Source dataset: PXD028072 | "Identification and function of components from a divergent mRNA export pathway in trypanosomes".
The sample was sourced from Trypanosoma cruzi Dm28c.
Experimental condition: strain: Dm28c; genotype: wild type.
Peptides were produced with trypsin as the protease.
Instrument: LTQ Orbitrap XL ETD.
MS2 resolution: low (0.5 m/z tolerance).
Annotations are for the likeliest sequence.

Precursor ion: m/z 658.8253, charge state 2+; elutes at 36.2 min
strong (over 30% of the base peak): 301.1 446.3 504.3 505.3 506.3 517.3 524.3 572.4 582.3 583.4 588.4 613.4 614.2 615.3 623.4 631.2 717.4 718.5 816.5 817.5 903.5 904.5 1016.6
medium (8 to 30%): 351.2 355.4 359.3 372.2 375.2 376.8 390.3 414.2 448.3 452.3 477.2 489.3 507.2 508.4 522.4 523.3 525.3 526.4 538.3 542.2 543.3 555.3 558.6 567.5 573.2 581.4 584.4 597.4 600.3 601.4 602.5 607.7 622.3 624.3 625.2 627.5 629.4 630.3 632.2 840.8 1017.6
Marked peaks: 375.2 y3 +EAR; 446.3 y4 +A; 517.3 y5 +A; 588.4 y6 +A; 717.4 y7 +E; 359.3 y7(2+); 816.5 y8 +V; 903.5 y9 +S; 452.3 y9(2+); 1016.6 y10 +L; 301.1 b3 +NGE; 414.2 b4 +L; 600.3 b6 +SV; 582.3 b6-H2O; 718.5 y7 isotope; 904.5 y9 isotope; 1017.6 y10 isotope
Call: NGELSVEAAAEAR
Estimated confidence: 99%
Other possibilities: none in contention
Explained intensity: 36%; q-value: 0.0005; Protein: acireductone dioxygenase (Fe(2+)-requiring) (TCDM_08011, V5D947); Neutral mass: 1315.636 Da